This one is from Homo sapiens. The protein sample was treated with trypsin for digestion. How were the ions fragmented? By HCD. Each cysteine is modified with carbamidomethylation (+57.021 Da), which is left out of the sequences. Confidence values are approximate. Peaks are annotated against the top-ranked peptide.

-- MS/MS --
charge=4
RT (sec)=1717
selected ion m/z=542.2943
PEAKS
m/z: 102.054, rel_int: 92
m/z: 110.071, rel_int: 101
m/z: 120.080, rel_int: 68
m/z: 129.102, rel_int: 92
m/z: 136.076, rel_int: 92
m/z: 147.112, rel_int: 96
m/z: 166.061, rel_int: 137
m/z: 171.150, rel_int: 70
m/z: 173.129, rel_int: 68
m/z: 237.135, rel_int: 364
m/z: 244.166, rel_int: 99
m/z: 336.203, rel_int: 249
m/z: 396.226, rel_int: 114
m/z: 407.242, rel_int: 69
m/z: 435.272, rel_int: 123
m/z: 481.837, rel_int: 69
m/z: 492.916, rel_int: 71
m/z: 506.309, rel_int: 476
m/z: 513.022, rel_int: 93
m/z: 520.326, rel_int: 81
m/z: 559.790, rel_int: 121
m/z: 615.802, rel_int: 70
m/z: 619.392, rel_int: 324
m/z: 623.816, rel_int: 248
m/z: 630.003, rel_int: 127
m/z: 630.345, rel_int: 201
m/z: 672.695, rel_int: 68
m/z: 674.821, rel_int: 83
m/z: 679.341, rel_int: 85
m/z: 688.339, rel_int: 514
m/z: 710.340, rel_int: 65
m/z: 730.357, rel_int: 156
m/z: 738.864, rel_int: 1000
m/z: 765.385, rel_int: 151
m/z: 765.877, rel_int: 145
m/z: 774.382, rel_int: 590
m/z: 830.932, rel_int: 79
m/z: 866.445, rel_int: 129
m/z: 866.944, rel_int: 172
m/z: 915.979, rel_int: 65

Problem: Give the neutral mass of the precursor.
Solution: (m/z − 1.00728) × 4 = 2165.148 Da.

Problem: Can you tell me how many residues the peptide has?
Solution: It has 18 residues.

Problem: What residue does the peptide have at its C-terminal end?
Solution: Lysine (K)

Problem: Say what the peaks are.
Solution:
147.11	y1
559.79	y8++
623.82	y9++
688.34	y10++
738.86	y11++
492.92	y11+++
774.38	y12++
830.93	y13++
866.45	y14++
915.98	y15++
237.14	b2
336.20	b3
435.27	b4
506.31	b5
619.39	b6
129.10	y1-H2O
679.34	y10-H2O++
730.36	y11-NH3++
765.39	y12-H2O++
407.24	int HVVA
102.05	immonium E
110.07	immonium H
866.94	y14++ M+1

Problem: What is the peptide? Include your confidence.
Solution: VHVVALATEQERQICREK
Confidence in the match: almost certain

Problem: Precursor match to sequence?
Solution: The m/z calculates to 542.2917, so the error is +4.9 ppm.